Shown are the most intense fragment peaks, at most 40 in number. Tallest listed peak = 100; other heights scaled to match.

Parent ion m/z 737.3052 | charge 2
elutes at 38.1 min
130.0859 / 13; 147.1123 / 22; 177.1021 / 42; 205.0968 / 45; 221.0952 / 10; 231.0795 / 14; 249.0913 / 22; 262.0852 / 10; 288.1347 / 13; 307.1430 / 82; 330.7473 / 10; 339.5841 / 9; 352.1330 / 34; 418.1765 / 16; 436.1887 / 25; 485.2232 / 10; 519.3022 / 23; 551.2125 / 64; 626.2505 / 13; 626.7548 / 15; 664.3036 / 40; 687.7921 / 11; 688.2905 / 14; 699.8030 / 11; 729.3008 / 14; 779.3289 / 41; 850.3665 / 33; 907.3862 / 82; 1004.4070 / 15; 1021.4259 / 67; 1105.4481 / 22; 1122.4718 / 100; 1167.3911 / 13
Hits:
* GFM(+15.99)TNGADIDEC(+57.02)K 99%
Formula: C59H92N16O24S2; Error: +3.2 ppm; Intensity explained: 87%; Bond coverage: 11 of 12; Protein: Fibrillin-1 (Fbn1, Q61554); Organism: Mus musculus; Observed mass: 1472.596 Da; Residues whose order the peaks leave open: G1-F2
Interpreted peaks: 1122.4718 [y10] | 907.3862 [y8] | 307.1430 [y2] | 1021.4259 [y9] | 551.2125 [y4] | 205.0968 [b2] | 177.1021 [a2] | 779.3289 [y6] | 664.3036 [y5] | 352.1330 [b3] | 850.3665 [y7] | 436.1887 [y3] | 249.0913 [internal M(+15.99)T] | 147.1123 [y1] | 1105.4481 [y10-NH3] | 418.1765 [y3-H2O] | 1004.4070 [y9-NH3] | 626.7548 [y11-NH3^2] | 231.0795 [internal M(+15.99)T-H2O] | 130.0859 [y1-NH3] | 626.2505 [y11-H2O^2] | 288.1347 [b3-CH4SO] | 221.0952 [internal M(+15.99)T-CO]

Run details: organism=Mus musculus. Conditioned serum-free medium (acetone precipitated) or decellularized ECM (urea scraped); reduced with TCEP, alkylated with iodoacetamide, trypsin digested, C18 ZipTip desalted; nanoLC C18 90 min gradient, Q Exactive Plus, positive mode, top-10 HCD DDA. The proteins were cleaved with trypsin. The method of fragmentation was HCD.